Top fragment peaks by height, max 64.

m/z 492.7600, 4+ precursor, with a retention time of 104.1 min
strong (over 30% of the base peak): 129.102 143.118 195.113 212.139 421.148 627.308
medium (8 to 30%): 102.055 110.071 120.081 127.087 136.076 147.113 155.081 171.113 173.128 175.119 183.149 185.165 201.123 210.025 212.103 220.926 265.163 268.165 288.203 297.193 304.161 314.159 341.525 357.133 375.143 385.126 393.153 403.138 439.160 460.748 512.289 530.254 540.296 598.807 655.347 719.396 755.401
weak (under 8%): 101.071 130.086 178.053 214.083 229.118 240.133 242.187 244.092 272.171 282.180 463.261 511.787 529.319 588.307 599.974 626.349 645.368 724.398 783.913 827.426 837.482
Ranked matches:
1. AVGSSEKIFEYLDRTPR [confident, 99%]
PTMs: none | Formula: C87H138N24O28 | Calculated mass: 1967.0112 Da | Precursor error: -0.2 ppm | Intensity explained: 29% | Protein: Antigen peptide transporter 1 (TAP1, Q03518) | Position in protein: 471-487 | Observed mass: 1967.011 Da | Order not shown by the fragments: A1-V2, G3-S4, F9-E10, Y11-D13, R14-T15
Interpreted peaks:
102.055,imm(E)
120.081,imm(F)
136.076,imm(Y)
143.118,a2+
171.113,b2+
175.119,y1+
265.163,y4++
272.171,y2+
314.159,y5-NH3++
460.748,y7++
512.289,y4-NH3+
529.319,y4+
598.807,y9++
599.974,y15+++
655.347,y10++
719.396,y11++
755.401,b8-NH3+
783.913,y12++
827.426,y13++

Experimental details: This sample is of Homo sapiens origin. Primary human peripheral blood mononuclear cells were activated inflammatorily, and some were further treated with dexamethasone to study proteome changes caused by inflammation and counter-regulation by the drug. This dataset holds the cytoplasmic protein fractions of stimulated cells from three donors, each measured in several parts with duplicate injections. Conditions of this sample: material: peripheral blood mononuclear cells; treatment: inflammatory stimulation; extract: cytoplasmic protein fraction; method: Q Exactive, shotgun LC-MS/MS. For digestion, trypsin was used. Note that fragmentation was by HCD.